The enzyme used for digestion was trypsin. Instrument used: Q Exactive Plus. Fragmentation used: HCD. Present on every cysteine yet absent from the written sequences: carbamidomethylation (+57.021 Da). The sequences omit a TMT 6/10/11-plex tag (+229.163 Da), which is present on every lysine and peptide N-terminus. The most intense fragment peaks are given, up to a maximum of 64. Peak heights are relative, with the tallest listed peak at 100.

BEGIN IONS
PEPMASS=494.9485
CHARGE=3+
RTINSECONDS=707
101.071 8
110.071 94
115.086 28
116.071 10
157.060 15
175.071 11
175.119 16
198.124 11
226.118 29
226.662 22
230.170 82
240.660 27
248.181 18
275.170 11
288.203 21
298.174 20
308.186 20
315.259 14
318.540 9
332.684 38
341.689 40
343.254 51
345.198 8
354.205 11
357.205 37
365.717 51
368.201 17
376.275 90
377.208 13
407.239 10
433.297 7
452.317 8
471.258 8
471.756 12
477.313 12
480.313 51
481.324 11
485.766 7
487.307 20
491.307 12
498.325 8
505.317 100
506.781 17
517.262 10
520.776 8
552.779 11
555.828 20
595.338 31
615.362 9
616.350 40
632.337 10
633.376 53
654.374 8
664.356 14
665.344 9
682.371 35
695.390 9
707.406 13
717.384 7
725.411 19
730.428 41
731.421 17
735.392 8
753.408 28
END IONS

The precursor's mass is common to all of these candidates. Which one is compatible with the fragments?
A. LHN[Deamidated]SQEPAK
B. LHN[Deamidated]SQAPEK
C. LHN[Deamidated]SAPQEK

C
How many b and y ions does each candidate match? 8 for A, 9 for B and 14 for C.

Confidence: 99%
Fragment annotation:
- imm. Q, 101.071
- imm. H, 110.071
- int(PQ-CO), 198.124
- int(PQ), 226.118
- cleaved tag, 230.170
- b2++, 240.660
- b3++, 298.174
- y3-H2O++, 308.186
- a1, 315.259
- b4-H2O++, 332.684
- b4++, 341.689
- b1, 343.254
- y4-NH3++, 357.205
- y4++, 365.717
- b5-H2O++, 368.201
- y1, 376.275
- b5++, 377.208
- a2, 452.317
- b2, 480.313
- y2-H2O, 487.307
- y2, 505.317
- b3, 595.338
- y3-H2O, 615.362
- y3-NH3, 616.350
- y3, 633.376
- a4, 654.374
- b4-H2O, 664.356
- b4-NH3, 665.344
- b4, 682.371
- a5, 725.411
- y4, 730.428
- b5-H2O, 735.392
- b5, 753.408